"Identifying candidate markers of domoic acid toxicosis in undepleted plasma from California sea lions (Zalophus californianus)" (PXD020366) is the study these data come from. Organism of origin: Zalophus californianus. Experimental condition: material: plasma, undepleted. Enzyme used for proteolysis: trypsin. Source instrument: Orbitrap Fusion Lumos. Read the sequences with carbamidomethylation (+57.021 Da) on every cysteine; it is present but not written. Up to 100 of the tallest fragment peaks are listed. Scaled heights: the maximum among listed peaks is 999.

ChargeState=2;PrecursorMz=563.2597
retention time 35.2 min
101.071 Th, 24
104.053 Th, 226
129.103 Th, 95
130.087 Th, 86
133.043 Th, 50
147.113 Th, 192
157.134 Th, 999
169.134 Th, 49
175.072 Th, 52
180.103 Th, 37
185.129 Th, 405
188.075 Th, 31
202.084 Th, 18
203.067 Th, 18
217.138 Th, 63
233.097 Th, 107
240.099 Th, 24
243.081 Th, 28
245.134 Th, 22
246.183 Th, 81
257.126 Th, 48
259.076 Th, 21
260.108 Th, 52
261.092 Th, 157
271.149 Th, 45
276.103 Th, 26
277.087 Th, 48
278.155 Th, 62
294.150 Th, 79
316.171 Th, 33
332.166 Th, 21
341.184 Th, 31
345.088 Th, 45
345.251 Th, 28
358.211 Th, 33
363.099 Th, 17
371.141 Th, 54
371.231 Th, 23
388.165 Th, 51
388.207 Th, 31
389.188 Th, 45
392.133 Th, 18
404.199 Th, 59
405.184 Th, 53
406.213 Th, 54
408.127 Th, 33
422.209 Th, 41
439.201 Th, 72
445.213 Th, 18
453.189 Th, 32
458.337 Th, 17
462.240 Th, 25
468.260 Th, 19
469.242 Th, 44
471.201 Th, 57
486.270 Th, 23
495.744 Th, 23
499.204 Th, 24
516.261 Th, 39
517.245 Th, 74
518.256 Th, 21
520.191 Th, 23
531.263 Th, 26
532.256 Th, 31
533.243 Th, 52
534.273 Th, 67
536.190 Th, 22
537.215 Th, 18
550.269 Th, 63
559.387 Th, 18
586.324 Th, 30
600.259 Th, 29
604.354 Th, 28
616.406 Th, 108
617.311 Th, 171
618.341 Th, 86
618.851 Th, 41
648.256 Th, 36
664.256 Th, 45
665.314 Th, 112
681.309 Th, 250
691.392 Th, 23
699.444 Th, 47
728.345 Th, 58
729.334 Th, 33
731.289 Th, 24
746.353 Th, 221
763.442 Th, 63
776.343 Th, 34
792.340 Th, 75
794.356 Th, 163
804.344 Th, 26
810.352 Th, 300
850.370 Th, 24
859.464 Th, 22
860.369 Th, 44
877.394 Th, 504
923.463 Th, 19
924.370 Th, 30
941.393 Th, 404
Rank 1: ALMEMQQM[+15.9949]K, probability 0.75 or ALMEM[+15.9949]QQMK, probability 0.25
Same sequence; the site is what is uncertain.
Source protein: Fibrinogen alpha chain (FGA, A0A6J2DLB9); Protein positions: 250-258; Protein's organism: Zalophus californianus
Annotated peaks, assuming the first: imm Q 101.071; imm M 104.053; y1-18 129.103; y1-17 130.087; y1 147.113; a2 157.134; b2 185.129; int. LM-28 217.138; int. ME-28 233.097; int. ME-18 243.081; int. LM 245.134; int. QQ 257.126; int. MQ 260.108; int. ME 261.092; int. QM[+15.9949] 276.103; y2 294.150; b3 316.171; y3-64 358.211; int. MQQ 388.165; int. MEM 392.133; y3-18 404.199; y3-17 405.184; y3 422.209; y7-64^2 439.201; b4 445.213; y7^2 471.201; y4-64 486.270; int. MEMQ 520.191; parent-64^2 531.263; y4-18 532.256; y4-17 533.243; y4 550.269; y5-64 617.311; y5 681.309; y6-64 746.353; y6-18 792.340; y6 810.352; y7-64 877.394; y7-17 924.370; y7 941.393